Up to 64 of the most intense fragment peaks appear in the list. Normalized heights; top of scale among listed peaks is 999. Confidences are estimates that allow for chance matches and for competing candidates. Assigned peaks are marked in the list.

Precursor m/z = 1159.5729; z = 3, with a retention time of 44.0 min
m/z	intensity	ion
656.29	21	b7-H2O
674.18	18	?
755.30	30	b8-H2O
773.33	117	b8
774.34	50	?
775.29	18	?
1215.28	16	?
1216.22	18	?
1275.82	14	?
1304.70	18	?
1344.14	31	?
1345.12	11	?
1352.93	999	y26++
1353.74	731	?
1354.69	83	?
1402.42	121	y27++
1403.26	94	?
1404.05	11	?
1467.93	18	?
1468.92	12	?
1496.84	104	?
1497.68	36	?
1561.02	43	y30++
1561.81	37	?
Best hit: AGVEEGMVPGGGSAFIETLDKVDALIETLEGDEK (low)
Measured neutral mass: 3475.697 Da

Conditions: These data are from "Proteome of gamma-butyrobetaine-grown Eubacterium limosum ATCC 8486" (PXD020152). Species sampled: Eubacterium limosum. Experimental condition: strain: ATCC 8486; genome: CP019962.1; material: cells; treatment: gamma-butyrobetaine as growth substrate; dose: 50 mM; medium: defined anaerobic low salt medium. Digestion: trypsin. Spectrometer: Orbitrap Fusion. MS2 resolution: low (0.5 m/z tolerance).